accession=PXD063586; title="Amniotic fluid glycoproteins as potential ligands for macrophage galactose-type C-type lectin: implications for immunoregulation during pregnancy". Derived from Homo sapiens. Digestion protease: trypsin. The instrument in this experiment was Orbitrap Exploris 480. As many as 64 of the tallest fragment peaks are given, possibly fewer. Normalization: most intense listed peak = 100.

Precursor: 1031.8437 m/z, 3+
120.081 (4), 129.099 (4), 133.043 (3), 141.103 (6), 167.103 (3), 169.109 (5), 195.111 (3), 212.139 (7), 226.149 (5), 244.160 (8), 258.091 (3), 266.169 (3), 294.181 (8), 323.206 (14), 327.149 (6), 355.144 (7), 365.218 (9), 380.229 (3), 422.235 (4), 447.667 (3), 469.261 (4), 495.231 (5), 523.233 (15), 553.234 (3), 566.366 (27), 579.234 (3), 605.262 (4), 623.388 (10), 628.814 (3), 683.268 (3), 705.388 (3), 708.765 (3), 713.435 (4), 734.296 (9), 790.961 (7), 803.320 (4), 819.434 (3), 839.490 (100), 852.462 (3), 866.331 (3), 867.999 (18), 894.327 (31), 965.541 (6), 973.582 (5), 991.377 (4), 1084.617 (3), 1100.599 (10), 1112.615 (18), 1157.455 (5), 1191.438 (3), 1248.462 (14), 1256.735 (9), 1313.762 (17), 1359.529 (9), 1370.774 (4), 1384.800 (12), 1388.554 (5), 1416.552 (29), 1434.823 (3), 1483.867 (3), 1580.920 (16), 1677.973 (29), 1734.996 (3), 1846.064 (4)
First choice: K[+57.0215]C[+57.0215]C[+57.0215]VEC[+57.0215]PPC[+57.0215]PAPPVAGPSVFLFPPKPK
P(correct): 0.40
Next best: [+57.0215]-KC[+57.0215]C[+57.0215]VEC[+57.0215]PPC[+57.0215]PAPPVAGPSVFLFPPKPK, probability 0.25; KC[+57.0215]C[+57.0215]VE[+57.0215]C[+57.0215]PPC[+57.0215]PAPPVAGPSVFLFPPKPK, probability 0.05
The doubt is over which residue is modified.
Neutral mass: 3092.509 Da
Interpreted peaks (first sequence):
120.081 4 immonium F
129.099 4 unknown
133.043 3 immonium C(cam)
141.103 6 unknown
167.103 3 unknown
169.109 5 unknown
195.111 3 int. PP
212.139 7 unknown
226.149 5 unknown
244.160 8 unknown
258.091 3 int. C[+57.0215]P
266.169 3 unknown
294.181 8 int. PPV
323.206 14 int. PPK
327.149 6 unknown
355.144 7 int. C[+57.0215]PP
365.218 9 int. APPV
380.229 3 unknown
422.235 4 unknown
447.667 3 b6++
469.261 4 unknown
495.231 5 unknown
523.233 15 int. PPC[+57.0215]PA
553.234 3 unknown
566.366 27 y5
579.234 3 unknown
605.262 4 unknown
623.388 10 unknown
628.814 3 unknown
683.268 3 unknown
705.388 3 unknown
708.765 3 unknown
713.435 4 y6
734.296 9 b5
790.961 7 y15++
803.320 4 unknown
819.434 3 unknown
839.490 100 y16++
852.462 3 unknown
866.331 3 a6
867.999 18 unknown
894.327 31 b6
965.541 6 unknown
973.582 5 y8
991.377 4 b7
1084.617 3 unknown
1100.599 10 y21++
1112.615 18 unknown
1157.455 5 unknown
1191.438 3 unknown
1248.462 14 b9
1256.735 9 y11
1313.762 17 y12
1359.529 9 unknown
1370.774 4 unknown
1384.800 12 y13
1388.554 5 a11
1416.552 29 b11
1434.823 3 unknown
1483.867 3 y14
1580.920 16 y15
1677.973 29 y16
1734.996 3 unknown
1846.064 4 y18